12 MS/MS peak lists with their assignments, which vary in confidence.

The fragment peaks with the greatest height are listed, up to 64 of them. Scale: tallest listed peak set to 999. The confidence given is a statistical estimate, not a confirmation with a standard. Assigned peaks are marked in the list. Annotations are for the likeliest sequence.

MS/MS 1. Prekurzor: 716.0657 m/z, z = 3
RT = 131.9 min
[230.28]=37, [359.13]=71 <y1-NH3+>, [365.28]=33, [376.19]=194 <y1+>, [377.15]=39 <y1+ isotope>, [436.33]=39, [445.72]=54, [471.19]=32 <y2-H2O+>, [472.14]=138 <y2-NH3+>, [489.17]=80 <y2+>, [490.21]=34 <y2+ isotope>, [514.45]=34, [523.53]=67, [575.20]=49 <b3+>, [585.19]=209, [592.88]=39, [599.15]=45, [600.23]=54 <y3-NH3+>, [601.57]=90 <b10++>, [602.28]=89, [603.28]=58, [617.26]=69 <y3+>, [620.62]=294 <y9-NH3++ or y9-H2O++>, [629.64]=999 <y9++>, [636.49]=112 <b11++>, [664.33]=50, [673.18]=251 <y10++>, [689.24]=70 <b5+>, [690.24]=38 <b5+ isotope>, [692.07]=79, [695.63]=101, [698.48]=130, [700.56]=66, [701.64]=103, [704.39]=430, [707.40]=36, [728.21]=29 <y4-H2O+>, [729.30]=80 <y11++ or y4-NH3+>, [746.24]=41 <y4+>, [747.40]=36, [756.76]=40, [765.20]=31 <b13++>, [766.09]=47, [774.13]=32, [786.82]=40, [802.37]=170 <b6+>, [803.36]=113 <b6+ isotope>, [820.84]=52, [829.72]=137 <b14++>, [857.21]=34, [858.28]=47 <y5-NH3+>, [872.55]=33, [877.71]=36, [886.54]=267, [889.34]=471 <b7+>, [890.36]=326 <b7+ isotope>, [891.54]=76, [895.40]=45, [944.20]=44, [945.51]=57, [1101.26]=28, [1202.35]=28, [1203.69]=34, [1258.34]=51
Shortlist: {"(tmt)-VFVGGLSPDTS(-h2o)EEQIK(tmt)": 0.25, "(tmt)-VFVGGLSPDTSE(-h2o)EQIK(tmt)": 0.25, "(tmt)-VFVGGLSPDT(-h2o)SEEQIK(tmt)": 0.25, "(tmt)-VFVGGLSPD(-h2o)TSEEQIK(tmt)": 0.10}
The site of the modification is ambiguous.

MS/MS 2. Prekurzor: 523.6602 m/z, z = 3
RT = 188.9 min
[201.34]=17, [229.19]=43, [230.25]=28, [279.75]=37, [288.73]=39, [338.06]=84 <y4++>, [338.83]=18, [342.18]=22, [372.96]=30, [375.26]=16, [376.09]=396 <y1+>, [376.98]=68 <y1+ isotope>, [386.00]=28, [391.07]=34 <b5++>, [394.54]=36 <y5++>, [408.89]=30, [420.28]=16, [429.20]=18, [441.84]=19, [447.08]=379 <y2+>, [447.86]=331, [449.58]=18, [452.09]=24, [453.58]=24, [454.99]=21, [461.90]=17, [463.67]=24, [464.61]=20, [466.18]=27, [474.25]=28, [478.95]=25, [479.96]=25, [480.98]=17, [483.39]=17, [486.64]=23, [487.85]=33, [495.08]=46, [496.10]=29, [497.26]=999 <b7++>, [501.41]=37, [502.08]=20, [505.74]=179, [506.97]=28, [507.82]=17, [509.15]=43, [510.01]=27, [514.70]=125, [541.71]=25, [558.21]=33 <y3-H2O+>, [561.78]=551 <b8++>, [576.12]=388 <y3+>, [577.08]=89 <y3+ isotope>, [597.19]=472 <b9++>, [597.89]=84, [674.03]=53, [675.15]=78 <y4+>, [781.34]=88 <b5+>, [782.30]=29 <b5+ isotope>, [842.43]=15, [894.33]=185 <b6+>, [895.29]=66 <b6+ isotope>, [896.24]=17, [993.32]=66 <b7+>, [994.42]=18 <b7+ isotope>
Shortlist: {"(tmt)-D(-h2o)LLDLLVEAK(tmt)": 0.55, "(tmt)-DLLD(-h2o)LLVEAK(tmt)": 0.30}
The site of the modification is ambiguous.

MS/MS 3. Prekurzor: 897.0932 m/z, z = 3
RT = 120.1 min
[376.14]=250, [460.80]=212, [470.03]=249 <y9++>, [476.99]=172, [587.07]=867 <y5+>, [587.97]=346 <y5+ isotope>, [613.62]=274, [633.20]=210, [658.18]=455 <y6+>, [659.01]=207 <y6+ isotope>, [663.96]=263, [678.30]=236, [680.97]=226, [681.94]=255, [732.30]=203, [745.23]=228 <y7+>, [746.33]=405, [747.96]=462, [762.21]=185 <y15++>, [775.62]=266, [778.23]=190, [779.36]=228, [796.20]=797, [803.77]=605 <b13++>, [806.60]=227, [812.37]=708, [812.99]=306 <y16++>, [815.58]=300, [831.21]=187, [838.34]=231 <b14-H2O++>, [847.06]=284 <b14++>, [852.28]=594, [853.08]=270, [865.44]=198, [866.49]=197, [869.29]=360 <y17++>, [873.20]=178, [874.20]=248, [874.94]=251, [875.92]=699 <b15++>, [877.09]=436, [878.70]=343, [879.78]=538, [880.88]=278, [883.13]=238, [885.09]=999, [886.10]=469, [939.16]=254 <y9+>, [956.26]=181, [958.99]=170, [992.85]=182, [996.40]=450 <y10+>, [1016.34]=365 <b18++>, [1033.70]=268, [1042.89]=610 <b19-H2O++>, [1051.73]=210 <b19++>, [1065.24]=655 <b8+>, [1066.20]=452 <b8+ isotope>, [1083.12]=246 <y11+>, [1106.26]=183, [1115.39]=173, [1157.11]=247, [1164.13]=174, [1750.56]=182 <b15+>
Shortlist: {"(tmt)-NVM(ox)SAFGLTDDQ(-nh3)VSGPPSAPAEDR": 0.30}

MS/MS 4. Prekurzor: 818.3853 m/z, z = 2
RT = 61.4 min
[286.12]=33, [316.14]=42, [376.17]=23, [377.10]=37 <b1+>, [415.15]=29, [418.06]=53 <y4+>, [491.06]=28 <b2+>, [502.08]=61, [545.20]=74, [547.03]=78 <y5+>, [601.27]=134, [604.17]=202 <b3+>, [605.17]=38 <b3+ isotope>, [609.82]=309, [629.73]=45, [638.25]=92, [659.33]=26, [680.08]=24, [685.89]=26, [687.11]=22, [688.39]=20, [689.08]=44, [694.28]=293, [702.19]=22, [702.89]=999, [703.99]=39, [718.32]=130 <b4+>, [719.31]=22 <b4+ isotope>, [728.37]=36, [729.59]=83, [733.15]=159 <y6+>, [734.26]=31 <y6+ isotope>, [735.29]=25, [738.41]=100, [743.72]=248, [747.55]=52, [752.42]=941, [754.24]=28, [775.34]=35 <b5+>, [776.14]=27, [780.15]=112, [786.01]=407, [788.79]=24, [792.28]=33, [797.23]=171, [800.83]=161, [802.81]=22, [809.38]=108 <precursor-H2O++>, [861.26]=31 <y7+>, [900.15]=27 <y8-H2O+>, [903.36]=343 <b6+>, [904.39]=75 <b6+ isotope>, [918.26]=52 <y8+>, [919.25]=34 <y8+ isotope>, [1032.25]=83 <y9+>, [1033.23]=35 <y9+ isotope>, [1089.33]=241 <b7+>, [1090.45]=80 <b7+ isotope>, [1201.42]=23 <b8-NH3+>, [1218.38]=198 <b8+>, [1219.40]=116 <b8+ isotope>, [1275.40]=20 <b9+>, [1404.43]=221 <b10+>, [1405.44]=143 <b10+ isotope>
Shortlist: {"(tmt)-M(ox)NINGQWEGEVN": 0.99}

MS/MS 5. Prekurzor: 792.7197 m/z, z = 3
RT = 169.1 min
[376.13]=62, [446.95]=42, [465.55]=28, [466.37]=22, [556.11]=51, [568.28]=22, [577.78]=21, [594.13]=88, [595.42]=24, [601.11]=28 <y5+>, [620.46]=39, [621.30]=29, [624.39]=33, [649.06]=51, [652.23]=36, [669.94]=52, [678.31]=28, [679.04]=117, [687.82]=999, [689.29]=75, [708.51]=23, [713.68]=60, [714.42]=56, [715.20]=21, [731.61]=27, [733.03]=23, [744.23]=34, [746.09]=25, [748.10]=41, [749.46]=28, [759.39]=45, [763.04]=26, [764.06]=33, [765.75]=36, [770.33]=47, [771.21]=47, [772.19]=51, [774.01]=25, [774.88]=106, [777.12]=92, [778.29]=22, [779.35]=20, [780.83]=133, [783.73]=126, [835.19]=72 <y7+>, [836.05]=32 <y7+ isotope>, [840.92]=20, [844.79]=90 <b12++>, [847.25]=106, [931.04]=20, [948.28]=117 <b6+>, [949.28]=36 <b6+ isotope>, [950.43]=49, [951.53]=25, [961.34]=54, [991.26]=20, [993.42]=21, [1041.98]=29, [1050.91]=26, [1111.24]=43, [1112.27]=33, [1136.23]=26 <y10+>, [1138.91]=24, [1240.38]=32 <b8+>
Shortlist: {"(tmt)-IEIESFYEGEDFSE(-h2o)TLTR": 0.20, "(tmt)-IEIESFYEGEDFSET(-h2o)LTR": 0.10}
The site of the modification is ambiguous.

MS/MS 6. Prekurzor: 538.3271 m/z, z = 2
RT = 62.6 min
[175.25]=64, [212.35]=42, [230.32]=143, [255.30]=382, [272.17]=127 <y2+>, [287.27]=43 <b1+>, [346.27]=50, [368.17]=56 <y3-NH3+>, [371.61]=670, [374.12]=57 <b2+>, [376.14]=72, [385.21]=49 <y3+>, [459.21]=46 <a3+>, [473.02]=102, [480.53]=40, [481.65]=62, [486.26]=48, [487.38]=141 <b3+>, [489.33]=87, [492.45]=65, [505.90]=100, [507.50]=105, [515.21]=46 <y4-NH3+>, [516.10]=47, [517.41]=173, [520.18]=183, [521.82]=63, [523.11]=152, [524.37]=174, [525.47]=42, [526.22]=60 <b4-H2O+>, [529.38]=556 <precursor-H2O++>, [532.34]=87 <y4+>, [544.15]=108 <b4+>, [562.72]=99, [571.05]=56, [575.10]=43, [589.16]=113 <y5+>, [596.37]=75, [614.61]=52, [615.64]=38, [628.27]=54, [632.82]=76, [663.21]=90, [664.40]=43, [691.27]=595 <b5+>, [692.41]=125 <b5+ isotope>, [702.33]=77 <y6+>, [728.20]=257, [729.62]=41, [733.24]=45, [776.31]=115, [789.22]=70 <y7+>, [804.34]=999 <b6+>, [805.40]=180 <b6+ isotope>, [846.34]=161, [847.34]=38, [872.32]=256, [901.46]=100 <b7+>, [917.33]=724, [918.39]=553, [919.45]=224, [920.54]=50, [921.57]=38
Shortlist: {"(tmt)-GSLGFLPR": 0.99}

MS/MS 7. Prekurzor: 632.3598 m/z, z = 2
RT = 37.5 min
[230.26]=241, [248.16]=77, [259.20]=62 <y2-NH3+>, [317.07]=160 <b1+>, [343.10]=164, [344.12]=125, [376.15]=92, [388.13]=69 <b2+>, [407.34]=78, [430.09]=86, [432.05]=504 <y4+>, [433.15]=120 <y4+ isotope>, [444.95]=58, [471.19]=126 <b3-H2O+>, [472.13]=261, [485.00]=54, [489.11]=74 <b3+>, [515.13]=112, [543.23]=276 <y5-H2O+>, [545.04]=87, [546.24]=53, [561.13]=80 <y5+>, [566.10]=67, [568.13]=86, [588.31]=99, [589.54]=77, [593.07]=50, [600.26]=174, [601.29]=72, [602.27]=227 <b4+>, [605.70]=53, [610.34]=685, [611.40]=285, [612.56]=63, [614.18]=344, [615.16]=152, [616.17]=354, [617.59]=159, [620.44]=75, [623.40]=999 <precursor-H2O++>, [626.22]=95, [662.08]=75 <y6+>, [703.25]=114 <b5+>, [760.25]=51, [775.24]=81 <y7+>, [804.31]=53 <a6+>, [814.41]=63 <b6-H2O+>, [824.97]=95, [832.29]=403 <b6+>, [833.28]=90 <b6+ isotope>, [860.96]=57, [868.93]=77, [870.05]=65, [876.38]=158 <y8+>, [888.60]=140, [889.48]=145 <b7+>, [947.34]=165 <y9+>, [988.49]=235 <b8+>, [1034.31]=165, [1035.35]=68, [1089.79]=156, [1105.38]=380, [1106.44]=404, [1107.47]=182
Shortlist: {"(tmt)-SATLTEGVTR": 0.99}

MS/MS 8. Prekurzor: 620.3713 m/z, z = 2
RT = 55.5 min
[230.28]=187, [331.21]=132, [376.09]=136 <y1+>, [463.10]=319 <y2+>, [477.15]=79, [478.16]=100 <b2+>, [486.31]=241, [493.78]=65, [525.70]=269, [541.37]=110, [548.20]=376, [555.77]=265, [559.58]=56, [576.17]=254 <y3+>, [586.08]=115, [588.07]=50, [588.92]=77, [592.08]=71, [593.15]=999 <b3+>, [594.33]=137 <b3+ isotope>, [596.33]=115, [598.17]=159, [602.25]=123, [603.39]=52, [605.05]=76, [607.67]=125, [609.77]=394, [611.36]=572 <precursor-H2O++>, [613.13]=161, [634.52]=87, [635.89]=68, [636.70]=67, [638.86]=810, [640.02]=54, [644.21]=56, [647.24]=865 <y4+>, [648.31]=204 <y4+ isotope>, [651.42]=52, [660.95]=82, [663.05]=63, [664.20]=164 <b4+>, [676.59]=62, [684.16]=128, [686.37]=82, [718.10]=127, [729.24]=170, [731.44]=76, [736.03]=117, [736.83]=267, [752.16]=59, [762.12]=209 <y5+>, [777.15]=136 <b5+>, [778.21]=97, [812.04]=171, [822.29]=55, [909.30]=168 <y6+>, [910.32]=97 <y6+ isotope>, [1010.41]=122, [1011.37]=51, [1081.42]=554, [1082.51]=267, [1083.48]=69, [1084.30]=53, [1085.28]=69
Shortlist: {"(tmt)-TFDAISK(tmt)": 0.99}

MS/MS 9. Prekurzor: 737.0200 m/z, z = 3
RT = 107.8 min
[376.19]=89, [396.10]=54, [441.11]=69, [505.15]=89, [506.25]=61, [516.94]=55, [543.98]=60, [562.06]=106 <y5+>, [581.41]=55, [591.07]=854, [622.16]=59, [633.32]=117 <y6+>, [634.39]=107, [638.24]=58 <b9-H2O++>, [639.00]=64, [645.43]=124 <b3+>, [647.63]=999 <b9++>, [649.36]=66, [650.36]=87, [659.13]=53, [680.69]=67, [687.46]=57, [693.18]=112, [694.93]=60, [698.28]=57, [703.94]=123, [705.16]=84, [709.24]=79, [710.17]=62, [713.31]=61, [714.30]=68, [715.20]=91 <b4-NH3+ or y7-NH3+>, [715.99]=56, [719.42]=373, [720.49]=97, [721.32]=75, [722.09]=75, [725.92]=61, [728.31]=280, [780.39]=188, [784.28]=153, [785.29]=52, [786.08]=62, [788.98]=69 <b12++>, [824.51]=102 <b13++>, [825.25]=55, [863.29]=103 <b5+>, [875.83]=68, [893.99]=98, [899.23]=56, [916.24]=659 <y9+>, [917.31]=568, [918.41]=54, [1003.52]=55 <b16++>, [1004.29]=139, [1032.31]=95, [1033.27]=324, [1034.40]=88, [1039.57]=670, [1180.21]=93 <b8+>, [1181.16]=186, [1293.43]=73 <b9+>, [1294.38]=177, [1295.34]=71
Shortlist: {"(tmt)-QWTSMMEGLPSVATQEAN": 0.75}

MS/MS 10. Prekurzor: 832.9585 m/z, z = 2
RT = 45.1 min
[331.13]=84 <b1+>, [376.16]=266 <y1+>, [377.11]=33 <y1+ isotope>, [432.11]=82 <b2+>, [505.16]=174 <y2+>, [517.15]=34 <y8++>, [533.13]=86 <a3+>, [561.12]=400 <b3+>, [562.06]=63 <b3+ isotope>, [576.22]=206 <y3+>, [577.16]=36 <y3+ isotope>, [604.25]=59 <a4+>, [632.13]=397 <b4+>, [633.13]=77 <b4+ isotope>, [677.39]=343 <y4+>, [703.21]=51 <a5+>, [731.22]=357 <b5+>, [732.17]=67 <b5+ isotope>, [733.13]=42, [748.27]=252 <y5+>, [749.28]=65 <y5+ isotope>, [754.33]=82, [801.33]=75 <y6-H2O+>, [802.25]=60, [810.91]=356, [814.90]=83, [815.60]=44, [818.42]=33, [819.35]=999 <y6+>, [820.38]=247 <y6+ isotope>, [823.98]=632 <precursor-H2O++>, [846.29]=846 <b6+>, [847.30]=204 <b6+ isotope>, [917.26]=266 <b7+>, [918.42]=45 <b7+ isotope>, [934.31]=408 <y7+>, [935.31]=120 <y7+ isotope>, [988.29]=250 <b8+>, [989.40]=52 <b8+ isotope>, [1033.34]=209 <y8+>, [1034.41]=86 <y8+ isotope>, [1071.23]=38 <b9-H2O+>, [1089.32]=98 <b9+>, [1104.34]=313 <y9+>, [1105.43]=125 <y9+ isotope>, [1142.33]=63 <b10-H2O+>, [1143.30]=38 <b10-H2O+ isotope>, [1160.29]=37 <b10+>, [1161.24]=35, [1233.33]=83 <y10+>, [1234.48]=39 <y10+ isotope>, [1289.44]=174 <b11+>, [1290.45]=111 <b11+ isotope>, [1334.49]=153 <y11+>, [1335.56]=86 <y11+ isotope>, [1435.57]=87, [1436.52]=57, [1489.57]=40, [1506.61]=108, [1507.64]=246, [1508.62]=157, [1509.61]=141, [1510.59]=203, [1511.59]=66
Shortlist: {"(tmt)-TTEAVDAATAEK(tmt)": 0.99}

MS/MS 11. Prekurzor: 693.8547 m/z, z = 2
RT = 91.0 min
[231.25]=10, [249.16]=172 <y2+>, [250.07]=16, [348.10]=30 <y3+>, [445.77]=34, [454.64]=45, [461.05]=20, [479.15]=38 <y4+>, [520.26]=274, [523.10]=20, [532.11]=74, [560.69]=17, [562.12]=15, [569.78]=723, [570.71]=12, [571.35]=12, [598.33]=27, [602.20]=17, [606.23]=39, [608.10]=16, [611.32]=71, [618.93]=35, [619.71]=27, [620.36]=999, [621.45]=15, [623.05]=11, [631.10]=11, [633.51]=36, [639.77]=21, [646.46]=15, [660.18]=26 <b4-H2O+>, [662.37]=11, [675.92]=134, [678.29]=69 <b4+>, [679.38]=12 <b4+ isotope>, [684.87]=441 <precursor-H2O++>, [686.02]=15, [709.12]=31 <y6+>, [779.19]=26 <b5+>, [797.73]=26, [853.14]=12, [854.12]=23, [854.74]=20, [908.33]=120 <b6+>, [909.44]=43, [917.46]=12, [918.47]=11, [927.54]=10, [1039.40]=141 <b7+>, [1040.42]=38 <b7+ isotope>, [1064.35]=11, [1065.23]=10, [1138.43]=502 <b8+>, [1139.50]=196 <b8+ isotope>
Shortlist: {"(tmt)-TFTVTEMVTE": 0.99}

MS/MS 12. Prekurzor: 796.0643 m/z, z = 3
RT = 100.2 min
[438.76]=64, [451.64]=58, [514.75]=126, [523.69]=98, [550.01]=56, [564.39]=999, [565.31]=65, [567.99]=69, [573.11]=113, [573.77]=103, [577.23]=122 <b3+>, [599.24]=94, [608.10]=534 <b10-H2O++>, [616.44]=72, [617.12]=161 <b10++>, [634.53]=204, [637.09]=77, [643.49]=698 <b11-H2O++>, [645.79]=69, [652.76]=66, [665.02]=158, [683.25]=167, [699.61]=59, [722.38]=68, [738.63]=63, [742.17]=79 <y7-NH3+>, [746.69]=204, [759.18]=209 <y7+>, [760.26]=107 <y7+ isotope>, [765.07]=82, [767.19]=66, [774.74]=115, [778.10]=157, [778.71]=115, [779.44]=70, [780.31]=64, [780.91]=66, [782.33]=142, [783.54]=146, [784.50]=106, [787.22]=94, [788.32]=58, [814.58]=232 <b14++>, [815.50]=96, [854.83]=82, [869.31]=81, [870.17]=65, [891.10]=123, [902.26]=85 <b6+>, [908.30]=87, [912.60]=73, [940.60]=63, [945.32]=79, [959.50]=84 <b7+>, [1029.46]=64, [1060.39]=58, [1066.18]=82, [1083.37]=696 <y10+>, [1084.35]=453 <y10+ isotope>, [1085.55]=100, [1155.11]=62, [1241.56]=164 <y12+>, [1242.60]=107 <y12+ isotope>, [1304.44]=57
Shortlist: {"(tmt)-YPSPPMGSVSAPNLPTAEDNL": 0.90}

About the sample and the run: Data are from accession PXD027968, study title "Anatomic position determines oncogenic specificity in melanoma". Origin (species): Homo sapiens. Experimental condition: strain: WM3918; material: melanoma cells; genotype: CRKL overexpression; extract: anti-V5 immunoprecipitation; multiplexed groups: V5-tagged CRKL bait (6 replicates) and untagged CRKL control (5 replicates). Protease: trypsin. MS2 spectra: CID, acquired on Orbitrap Fusion Lumos. Fragments were measured at unit resolution, so match them within 0.5 m/z.